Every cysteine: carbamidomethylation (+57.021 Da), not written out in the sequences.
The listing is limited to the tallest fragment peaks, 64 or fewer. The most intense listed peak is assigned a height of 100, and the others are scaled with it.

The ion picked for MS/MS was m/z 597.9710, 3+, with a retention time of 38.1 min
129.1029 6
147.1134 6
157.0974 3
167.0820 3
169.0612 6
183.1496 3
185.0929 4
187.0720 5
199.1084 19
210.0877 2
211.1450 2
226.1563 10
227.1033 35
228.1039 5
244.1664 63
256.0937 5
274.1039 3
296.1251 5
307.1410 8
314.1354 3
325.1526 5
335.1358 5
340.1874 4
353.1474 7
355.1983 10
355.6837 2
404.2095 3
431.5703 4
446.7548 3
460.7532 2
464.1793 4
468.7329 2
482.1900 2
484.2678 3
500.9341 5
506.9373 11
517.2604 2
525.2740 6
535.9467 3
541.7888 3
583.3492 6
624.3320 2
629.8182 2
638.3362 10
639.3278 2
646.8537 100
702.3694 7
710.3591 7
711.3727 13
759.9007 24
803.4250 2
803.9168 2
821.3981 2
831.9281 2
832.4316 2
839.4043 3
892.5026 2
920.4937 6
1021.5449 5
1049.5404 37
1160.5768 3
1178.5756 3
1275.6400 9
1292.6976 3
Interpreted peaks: 646.8537 y11^2 | 244.1664 y2 | 227.1033 PE internal | 759.9007 y13^2 | 199.1084 PE-CO internal | 711.3727 y12^2 | 506.9373 y13^3 | 226.1563 y2-H2O | 355.1983 y3-H2O | 638.3362 y11-NH3^2 | 710.3591 PLDRNN internal | 702.3694 y12-H2O^2 | 353.1474 b4-H2O | 129.1029 y1-H2O | 583.3492 y5 | 169.0612 b2-H2O | 147.1134 y1 | 187.0720 b2 | 256.0937 b3-H2O | 296.1251 SPE-H2O internal | 185.0929 SP internal | 340.1874 EPL internal | 541.7888 y9^2 | 484.2678 y8^2 | 314.1354 SPE internal | 157.0974 SP-CO internal | 167.0820 SP-H2O internal | 274.1039 b3 | 1292.6976 y11 | 183.1496 PL-CO internal | 535.9467 y14^3 | 211.1450 PL internal | 832.4316 y15^2+i | 803.4250 y14^2 | 831.9281 y15^2 | 482.1900 b5-H2O
Sequences that fit: {"EGSPEPLDRNNPLEPK": "very high"}
Precursor error: +6.3 ppm
Intensity explained: 74%
Cleavages seen: 10 of 15
Precursor neutral mass: 1790.891 Da

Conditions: The origin of the sample is Homo sapiens. The enzyme used for digestion was trypsin. Frag. method: HCD.